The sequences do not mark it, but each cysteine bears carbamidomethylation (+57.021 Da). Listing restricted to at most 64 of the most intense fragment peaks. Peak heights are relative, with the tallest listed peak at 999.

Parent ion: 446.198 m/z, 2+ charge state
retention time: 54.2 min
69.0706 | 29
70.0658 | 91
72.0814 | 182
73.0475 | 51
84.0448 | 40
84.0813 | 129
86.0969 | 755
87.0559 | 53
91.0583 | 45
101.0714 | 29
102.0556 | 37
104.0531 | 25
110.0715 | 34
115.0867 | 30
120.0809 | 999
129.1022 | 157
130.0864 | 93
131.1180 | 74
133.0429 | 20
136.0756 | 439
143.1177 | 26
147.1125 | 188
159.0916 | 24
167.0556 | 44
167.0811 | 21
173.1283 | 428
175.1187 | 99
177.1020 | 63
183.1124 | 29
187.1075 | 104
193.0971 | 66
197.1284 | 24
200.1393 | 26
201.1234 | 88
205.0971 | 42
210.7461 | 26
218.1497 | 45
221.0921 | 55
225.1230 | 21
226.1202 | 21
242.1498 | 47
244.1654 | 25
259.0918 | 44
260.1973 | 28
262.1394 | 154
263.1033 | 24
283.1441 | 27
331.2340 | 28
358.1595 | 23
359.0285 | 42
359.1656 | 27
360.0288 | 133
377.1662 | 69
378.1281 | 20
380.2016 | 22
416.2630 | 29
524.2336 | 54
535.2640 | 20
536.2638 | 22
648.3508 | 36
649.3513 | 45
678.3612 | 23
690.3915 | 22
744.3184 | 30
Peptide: FGYFDDK
Match confidence: 0.99
PTMs: none; Calculated mass: 890.3810 Da; Intensity explained: 42%; Order not shown by the fragments: none
Assignments:
K-NH3 immonium: 84.0813
F immonium: 120.0809
y1-H2O: 129.1022
y1-NH3: 130.0864
Y immonium: 136.0756
y1: 147.1125
a2: 177.1020
b2: 205.0971
y2: 262.1394
y3: 377.1662
internal FDD: 378.1281
y4: 524.2336
y6: 744.3184

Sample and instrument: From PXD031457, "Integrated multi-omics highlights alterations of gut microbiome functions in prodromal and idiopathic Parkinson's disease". The sample: organism: human gut metagenome; material: feces. The protein sample was treated with trypsin for digestion. The peptides were measured on Q Exactive HF.